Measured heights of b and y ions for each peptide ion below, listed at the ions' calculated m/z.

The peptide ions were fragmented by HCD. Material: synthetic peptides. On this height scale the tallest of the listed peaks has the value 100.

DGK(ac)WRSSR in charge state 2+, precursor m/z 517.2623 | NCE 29
mz 175.12 intens 4 y1
mz 343.16 intens 6 b3
mz 349.18 intens 3 y3
mz 459.75 intens 100 y7++
mz 685.34 intens 1 b5
mz 859.41 intens 3 b7

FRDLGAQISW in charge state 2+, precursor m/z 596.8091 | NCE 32
mz 205.10 intens 52 y1
mz 292.13 intens 65 y2
mz 304.18 intens 2 b2
mz 330.68 intens 5 b6++
mz 394.71 intens 6 b7++
mz 405.21 intens 1 y3
mz 419.20 intens 4 b3
mz 451.25 intens 3 b8++
mz 494.76 intens 4 b9++
mz 532.29 intens 4 b4
mz 533.27 intens 1 y4
mz 589.31 intens 9 b5
mz 660.35 intens 27 b6
mz 788.40 intens 100 b7
mz 901.49 intens 35 b8
mz 988.52 intens 26 b9

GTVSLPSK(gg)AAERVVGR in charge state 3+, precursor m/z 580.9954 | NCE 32
mz 159.08 intens 3 b2
mz 175.12 intens 1 y1
mz 345.18 intens 3 b4
mz 429.25 intens 1 y8++
mz 430.28 intens 1 y4
mz 550.32 intens 1 y9++
mz 593.84 intens 3 y10++
mz 642.36 intens 100 y11++
mz 698.90 intens 14 y12++
mz 742.42 intens 45 y13++
mz 791.95 intens 10 y14++